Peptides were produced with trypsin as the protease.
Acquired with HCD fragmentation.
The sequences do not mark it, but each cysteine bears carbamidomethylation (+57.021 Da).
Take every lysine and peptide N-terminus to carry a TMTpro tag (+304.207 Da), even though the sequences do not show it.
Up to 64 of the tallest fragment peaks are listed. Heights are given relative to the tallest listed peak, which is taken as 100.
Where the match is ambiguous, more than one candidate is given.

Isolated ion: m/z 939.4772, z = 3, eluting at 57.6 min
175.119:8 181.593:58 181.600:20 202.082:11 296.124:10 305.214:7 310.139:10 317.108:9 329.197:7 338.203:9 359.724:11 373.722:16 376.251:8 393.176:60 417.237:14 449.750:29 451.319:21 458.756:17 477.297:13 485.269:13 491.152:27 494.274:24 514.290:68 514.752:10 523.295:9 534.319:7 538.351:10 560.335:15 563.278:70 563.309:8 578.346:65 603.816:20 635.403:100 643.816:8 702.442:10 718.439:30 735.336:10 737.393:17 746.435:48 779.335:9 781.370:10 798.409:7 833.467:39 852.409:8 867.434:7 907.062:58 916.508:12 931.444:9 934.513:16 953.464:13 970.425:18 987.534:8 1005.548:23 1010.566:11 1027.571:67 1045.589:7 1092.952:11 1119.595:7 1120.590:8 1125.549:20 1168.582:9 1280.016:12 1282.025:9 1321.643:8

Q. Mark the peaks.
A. internal NS = 202.08, cleaved tag = 305.21, internal PPD = 310.14, internal NSD = 317.11, y4-H3PO4++ = 359.72, b1 = 376.25, y5-H3PO4++ = 417.24, y1 = 451.32, b2 = 477.30, internal PPDT[Phospho] = 491.15, y7-H3PO4++ = 514.29, y6++ = 514.75, y2 = 538.35, b3-H2O = 560.34, y7++ = 563.28, b3 = 578.35, y3 = 635.40, y4-H3PO4 = 718.44, b5 = 746.44, y4-H2O = 798.41, b6 = 833.47, b7-H2O = 916.51, y5 = 931.44, b7 = 934.51, b8-H2O = 987.53, b8 = 1005.55, y7-H3PO4 = 1027.57, b9 = 1119.60, b9 iso1 = 1120.59, y7 = 1125.55, b11 = 1321.64

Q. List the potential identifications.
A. ATTPASTANSDVSAIPPDT[Phospho]PSK [99%]